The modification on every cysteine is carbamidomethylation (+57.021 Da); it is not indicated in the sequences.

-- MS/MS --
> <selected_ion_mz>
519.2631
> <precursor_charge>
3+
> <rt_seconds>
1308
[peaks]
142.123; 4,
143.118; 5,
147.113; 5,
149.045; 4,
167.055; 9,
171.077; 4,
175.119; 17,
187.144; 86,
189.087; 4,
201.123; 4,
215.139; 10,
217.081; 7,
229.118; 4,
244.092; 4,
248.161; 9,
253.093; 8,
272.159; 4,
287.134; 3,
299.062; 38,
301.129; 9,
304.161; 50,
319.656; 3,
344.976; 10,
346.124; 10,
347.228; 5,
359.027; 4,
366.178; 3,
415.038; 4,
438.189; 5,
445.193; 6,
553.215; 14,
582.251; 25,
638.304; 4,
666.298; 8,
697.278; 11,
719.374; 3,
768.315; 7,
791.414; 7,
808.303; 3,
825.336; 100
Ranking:
1. YHHDLVSEEVVTK (0.90)
Modified residues: none | Formula: C69H106N18O23 | Theoretical neutral mass: 1554.7678 Da | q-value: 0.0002 | Neutral mass: 1554.767 Da | Residues the ladder does not order: Y1-H2, S7-V10
Assignments: [(147.113, "y1"), (215.139, "y4-NH3 2+"), (248.161, "y2"), (301.129, "b2"), (347.228, "y3"), (438.189, "b3"), (553.215, "b4"), (638.304, "a5"), (666.298, "b5"), (791.414, "y7")]

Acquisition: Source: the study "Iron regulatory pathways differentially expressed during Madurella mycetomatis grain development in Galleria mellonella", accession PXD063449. Organism of origin: Madurella mycetomatis. Sample conditions: strain: MM55; material: mycelia; treatment: iron limitation; time: 7 days; medium: iron-deplete yeast nitrogen base with glucose and glutamine, pH 6.5; extract: SDS lysate, FASP tryptic digest. Digestion protease: trypsin. Instrument = Q Exactive; fragmentation = HCD.